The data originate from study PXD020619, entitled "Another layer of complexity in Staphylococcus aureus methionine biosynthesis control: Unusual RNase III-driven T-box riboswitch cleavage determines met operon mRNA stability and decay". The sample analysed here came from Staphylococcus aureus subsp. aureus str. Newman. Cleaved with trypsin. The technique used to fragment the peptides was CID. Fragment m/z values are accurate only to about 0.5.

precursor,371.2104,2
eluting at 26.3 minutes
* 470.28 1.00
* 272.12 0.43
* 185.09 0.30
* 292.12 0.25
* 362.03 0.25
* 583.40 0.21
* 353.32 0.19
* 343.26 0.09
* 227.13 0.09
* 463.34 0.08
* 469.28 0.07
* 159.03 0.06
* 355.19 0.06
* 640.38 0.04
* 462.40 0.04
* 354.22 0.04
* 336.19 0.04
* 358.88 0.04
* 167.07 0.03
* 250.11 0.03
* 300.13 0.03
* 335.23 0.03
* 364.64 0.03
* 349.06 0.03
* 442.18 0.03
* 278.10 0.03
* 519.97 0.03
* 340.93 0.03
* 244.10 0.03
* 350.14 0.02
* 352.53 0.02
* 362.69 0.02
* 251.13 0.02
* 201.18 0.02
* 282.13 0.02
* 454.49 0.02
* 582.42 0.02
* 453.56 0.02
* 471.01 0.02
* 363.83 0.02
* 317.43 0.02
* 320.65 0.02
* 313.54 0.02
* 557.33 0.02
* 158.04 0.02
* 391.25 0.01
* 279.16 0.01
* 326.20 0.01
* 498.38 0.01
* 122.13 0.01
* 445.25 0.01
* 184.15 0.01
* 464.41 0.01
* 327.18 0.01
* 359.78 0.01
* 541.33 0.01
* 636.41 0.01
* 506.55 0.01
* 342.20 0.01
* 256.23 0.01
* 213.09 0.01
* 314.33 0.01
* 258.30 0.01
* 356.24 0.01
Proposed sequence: TGIVADR[+10.0083] (high, 98%)
Formula: C24[13C]6H54N6[15N]4O11 | Error: +0.8 ppm | Protein match: Alkyl hydroperoxide reductase subunit F (ahpF, P66012) | Residues: 231-237 | Organism: Staphylococcus aureus | Neutral mass: 740.406 Da | Order not shown by the fragments: V4-A5
Ion assignments:
185.09 y(1)
300.13 y(2)
470.28 y(4)
583.40 y(5)
292.12 y(5)^2
640.38 y(6)
159.03 b(2)
272.12 b(3)
442.18 b(5)
167.07 y(1)-H2O
244.10 a(3)
343.26 a(4)
362.03 precursor-H2O^2